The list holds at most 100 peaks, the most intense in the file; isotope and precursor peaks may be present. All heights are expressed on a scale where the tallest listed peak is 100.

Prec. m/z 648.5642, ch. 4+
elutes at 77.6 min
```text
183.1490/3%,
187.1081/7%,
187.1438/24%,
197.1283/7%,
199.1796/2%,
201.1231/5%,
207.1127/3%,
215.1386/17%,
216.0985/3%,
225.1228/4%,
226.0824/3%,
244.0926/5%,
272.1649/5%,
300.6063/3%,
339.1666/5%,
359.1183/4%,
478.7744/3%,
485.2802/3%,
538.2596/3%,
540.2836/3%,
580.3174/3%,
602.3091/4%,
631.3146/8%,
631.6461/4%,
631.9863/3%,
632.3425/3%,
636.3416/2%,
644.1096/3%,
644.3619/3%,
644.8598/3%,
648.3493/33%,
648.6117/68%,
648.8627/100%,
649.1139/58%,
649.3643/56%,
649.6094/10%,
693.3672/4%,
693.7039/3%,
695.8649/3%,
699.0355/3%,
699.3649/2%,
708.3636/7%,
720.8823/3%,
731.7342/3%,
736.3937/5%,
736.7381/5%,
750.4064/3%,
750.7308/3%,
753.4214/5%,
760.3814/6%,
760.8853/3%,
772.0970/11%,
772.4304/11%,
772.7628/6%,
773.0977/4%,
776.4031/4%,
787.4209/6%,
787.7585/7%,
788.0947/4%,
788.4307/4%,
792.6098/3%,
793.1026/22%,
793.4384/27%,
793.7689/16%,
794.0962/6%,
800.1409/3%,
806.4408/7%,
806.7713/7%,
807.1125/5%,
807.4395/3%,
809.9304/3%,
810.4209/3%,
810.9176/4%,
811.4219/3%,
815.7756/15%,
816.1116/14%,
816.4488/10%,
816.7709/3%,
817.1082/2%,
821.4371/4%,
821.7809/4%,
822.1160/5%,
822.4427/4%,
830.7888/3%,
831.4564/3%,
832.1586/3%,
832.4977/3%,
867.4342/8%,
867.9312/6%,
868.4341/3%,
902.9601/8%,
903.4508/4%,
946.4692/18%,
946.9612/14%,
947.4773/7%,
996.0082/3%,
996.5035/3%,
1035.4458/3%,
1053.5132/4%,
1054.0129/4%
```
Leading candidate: ELNEDVSADVEERFHLGLFTDR (prob. 0.99)
Modifications: none; Molecular formula: C112H171N31O40; Theoretical neutral mass: 2590.2300 Da; Explained intensity: 16%; Bond coverage: 11 of 21; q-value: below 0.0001; Protein: Gem-associated protein 5 (GEMIN5, Q8TEQ6); Position in protein: 878-899; Protein's organism: Homo sapiens; Order not fixed by the main ion series: E1-E4, E12-H15, G17-L18, F19-R22
Interpreted peaks:
| m/z | ion |
|---|---|
| 215.1386 | a2 |
| 225.1228 | b2-18 |
| 339.1666 | b3-18 |
| 359.1183 | internal-NED |
| 538.2596 | y4 |
| 540.2836 | y13^3 |
| 602.3091 | y15^3 |
| 631.3146 | y16^3 |
| 631.6461 | y16^3 M+1 |
| 631.9863 | y16^3 M+2 |
| 695.8649 | y11^2 |
| 708.3636 | y6 |
| 760.3814 | y12^2 |
| 760.8853 | y12^2 M+1 |
| 809.9304 | y13^2 |
| 821.4371 | y7 |
| 822.4427 | y7 M+1 |
| 867.4342 | y14^2 |
| 867.9312 | y14^2 M+1 |
| 868.4341 | y14^2 M+2 |
| 902.9601 | y15^2 |
| 946.4692 | y16^2 |
| 996.0082 | y17^2 |
| 996.5035 | y17^2 M+1 |
| 1053.5132 | y18^2 |
| 1054.0129 | y18^2 M+1 |

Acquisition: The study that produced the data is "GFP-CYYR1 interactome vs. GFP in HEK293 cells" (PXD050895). Taxonomy: Homo sapiens. Sample details: strain: HEK293; material: cell lysate; extract: GFP-Trap affinity pull-down. Proteins were proteolysed with trypsin. The fragmentation method was HCD, and the measurements were made on Q Exactive HF-X.